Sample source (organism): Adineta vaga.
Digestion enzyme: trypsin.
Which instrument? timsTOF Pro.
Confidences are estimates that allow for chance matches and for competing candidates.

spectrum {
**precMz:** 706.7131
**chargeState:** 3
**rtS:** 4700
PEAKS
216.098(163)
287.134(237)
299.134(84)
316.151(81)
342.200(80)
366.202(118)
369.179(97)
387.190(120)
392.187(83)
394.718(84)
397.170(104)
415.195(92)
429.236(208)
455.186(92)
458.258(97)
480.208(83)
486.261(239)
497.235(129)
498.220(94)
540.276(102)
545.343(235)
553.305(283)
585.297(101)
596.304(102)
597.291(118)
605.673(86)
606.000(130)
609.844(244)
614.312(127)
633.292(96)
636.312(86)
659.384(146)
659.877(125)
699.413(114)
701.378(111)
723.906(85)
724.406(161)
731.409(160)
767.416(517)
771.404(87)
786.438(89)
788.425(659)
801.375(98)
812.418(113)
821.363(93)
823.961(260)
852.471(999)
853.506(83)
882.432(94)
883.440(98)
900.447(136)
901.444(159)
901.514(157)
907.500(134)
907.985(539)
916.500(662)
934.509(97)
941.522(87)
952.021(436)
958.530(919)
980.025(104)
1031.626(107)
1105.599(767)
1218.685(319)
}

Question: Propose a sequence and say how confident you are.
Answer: SGAAQGLSEVIFGLGADRLEK
Confidence: high, 99%

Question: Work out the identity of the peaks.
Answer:
216.098: b3
287.134: b4
316.151: SEV internal
342.200: EVI internal
366.202: y6++
387.190: GLSE internal
394.718: y7++
415.195: b5
429.236: LSEV internal
455.186: b6-NH3
545.343: y4
553.305: y10++
585.297: b7
609.844: y11++
659.384: y12++
723.906: y13++
731.409: y6
767.416: y14++
771.404: y7-NH3
788.425: y7
801.375: b9
823.961: y15++
852.471: y16++
882.432: b10-H2O
883.440: b10-H2O isotope
900.447: b10
901.514: y8
907.500: y17-H2O++
907.985: y17-NH3++
916.500: y17++
941.522: y9-NH3
952.021: y18++
958.530: y9
1105.599: y10
1218.685: y11